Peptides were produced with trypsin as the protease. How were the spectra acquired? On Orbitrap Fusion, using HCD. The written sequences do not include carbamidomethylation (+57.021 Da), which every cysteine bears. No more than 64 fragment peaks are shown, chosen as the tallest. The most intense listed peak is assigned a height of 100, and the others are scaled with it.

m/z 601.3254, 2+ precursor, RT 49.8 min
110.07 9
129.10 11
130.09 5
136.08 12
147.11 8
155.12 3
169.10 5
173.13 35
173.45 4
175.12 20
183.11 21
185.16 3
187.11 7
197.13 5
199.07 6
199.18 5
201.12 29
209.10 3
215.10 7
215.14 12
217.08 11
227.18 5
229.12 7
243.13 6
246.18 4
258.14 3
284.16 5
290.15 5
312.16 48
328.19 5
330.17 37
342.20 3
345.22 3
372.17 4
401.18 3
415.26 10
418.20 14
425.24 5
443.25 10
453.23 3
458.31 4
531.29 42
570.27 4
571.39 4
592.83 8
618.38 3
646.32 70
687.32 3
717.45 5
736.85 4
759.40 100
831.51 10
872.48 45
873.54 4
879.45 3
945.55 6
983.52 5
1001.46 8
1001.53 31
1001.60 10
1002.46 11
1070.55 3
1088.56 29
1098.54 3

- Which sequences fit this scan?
  LSEILDIQDR
Estimated confidence: 99%

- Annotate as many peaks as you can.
  - a2+, 173.13
- y1+, 175.12
- b2-H2O+, 183.11
- internal SE-H2O, 199.07
- internal IL-CO, 199.18
- b2+, 201.12
- internal EI-CO, 215.14
- internal SE, 217.08
- internal IL, 227.18
- internal LD, 229.12
- internal EI, 243.13
- y2+, 290.15
- b3-H2O+, 312.16
- b3+, 330.17
- internal ILD, 342.20
- y3-NH3+, 401.18
- a4+, 415.26
- y3+, 418.20
- b4-H2O+, 425.24
- b4+, 443.25
- y4+, 531.29
- y5+, 646.32
- y6+, 759.40
- y7+, 872.48
- y8-H2O+, 983.52
- y8+, 1001.53
- y9-H2O+, 1070.55
- y9+, 1088.56

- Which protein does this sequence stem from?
  Arginine decarboxylase (speA, A0AA86AM01, Sulfurospirillum multivorans), residues 424 to 433.

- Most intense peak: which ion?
  m/z 759.40 = y6+; the last 6 residues (LDIQDR), charge 1+.

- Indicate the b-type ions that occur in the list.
  b2, b3 and b4.